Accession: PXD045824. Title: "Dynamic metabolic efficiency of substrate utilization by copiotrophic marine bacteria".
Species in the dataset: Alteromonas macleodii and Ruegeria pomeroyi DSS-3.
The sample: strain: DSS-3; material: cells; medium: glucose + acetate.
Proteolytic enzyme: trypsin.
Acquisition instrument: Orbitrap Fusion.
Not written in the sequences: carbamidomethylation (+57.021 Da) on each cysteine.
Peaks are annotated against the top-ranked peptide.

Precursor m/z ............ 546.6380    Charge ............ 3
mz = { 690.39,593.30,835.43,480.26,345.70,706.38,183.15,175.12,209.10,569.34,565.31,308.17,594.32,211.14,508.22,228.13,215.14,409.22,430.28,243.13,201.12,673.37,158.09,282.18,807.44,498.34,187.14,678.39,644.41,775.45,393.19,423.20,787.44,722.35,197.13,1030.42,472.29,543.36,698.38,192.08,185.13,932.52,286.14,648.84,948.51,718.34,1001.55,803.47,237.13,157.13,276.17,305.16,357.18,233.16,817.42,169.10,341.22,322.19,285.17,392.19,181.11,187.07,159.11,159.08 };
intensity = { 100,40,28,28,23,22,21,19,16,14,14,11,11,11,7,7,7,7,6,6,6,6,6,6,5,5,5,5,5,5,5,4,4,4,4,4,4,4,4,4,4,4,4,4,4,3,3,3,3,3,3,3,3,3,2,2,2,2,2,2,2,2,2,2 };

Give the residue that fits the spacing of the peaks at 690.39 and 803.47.
Observed 113.08, residue mass 113.08, matched to leucine or isoleucine (L/I).

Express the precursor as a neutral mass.
Take the m/z, subtract 1.00728, multiply what remains by 3, and you get 1636.892 Da.

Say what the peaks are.
175.12 -> y1, 322.19 -> y2, 409.22 -> y3, 480.26 -> y4, 690.39 -> y6, 345.70 -> y6(2+), 803.47 -> y7, 932.52 -> y8, 209.10 -> b2, 308.17 -> b3, 423.20 -> b4, 593.30 -> b6, 706.38 -> b7, 835.43 -> b8, 948.51 -> b9, 158.09 -> y1-NH3, 305.16 -> y2-NH3, 392.19 -> y3-NH3, 673.37 -> y6-NH3, 817.42 -> b8-H2O, 181.11 -> a2, 565.31 -> a6, 678.39 -> a7, 807.44 -> a8, 157.13 -> int LA-CO, 159.08 -> int AS, 183.15 -> int IP-CO, 185.13 -> int LA, 211.14 -> int IP, 215.14 -> int LE-CO, 237.13 -> int HV, 243.13 -> int LE, 282.18 -> int PLA, 286.14 -> int DGI

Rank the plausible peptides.
AHVDGILEIPLASFR
Probability: 99%
Close rivals: none
Likely also present: LNLPMAPEMTLAIAR, 3+, precursor 547.63. Ions: 228.13 -> b2, 341.22 -> b3, 430.28 -> y4, 543.36 -> y5, 644.41 -> y6, 775.45 -> y7